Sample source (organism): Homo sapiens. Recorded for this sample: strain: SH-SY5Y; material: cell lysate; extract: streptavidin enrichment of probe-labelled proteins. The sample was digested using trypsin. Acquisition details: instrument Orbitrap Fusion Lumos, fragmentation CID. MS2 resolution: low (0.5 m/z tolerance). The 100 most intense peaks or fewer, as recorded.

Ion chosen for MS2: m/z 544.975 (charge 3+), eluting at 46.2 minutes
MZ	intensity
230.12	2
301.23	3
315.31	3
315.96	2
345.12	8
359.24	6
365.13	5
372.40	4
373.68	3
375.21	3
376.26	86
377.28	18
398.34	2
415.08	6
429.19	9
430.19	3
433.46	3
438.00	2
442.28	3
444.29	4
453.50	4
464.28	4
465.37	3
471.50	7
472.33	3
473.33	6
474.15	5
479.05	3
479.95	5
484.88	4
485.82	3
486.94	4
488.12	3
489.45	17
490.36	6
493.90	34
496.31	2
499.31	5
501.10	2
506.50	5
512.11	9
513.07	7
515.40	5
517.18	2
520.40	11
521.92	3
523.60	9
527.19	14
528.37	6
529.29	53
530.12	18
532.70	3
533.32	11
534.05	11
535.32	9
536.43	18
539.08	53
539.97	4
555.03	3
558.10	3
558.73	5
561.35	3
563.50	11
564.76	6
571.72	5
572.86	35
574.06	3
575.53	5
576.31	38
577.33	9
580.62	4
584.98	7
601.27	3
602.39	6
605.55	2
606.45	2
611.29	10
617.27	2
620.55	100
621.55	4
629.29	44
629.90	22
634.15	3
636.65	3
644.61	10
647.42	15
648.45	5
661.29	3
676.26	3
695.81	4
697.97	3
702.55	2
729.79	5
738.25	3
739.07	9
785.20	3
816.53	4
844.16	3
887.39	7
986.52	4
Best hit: TREETAAQVASLK[+229.1629]
Match probability: 99%
Alternatives: none
Mods: a TMT 6/10/11-plex tag on K13; Monoisotopic mass: 1631.9045 Da; Bond coverage: 7 of 12; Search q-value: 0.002; Species: Homo sapiens; Measured neutral mass: 1631.903 Da; Residues whose order the peaks leave open: T1-T5, A7-Q8
Ions assigned: b6^2 (345.12), y1 (376.26), y1 13C (377.28), y2 (489.45), y2 13C (490.36), b9^2 (493.90), b10-18^2 (520.40), b10^2 (529.29), p-18^3 (539.08), b11^2 (572.86), y3 (576.31), y3 13C (577.33), b5 (617.27), b12-18^2 (620.55), b12^2 (629.29), y4 (647.42), y4 13C (648.45), b8 (887.39), b9 (986.52)